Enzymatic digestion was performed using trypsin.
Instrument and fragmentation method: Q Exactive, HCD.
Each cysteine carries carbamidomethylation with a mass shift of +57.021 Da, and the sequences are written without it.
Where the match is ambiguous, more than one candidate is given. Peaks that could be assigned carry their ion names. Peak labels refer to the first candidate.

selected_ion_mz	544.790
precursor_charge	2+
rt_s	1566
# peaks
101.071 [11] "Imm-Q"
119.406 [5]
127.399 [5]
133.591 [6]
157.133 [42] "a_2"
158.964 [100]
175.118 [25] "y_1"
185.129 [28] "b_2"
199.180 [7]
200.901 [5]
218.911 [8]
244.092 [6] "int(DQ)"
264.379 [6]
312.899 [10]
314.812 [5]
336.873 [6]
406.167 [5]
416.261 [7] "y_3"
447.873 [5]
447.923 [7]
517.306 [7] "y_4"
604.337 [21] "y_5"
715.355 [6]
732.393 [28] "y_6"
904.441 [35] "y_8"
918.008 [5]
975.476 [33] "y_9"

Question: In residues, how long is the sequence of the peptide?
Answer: Its length is 10 residues.

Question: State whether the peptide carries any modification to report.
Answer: No reportable modification.

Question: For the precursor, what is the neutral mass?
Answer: 1087.565 Da, which is the difference m/z − 1.00728 multiplied by 2.

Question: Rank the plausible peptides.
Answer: IAGDQSTLQR [99%]